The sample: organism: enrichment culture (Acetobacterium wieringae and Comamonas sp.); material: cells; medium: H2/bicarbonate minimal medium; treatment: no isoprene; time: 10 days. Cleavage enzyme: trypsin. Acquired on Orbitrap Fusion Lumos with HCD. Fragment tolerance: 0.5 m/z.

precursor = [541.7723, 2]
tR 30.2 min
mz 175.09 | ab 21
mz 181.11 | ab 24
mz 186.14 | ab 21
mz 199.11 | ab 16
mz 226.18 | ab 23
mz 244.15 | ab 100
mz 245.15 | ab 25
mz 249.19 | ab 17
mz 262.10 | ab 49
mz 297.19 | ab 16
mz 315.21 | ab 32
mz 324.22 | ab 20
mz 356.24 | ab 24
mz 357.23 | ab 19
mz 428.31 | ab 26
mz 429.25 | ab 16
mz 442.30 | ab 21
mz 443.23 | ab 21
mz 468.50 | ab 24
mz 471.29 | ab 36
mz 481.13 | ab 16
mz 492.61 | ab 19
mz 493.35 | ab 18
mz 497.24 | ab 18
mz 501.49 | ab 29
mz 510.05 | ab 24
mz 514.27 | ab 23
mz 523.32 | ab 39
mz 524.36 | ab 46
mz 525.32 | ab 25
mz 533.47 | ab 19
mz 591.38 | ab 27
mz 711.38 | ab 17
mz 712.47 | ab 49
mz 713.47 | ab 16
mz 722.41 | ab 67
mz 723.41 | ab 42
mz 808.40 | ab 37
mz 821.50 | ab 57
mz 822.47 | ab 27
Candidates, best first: {"NM[Oxidation]VMYLAPK": "99%"}
Modifications: oxidation on M2
Elemental formula: C48H79N11O13S2
Monoisotopic mass: 1081.5300 Da
Precursor mass error: +0.0 ppm
Bonds covered: 6 of 8
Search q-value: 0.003
Fragment matches:
* 226.18 = y2-H2O
* 244.15 = y2
* 262.10 = b2
* 297.19 = y3-H2O
* 315.21 = y3
* 428.31 = y4
* 591.38 = y5
* 722.41 = y6
* 821.50 = y7
* 822.47 = y7 isotope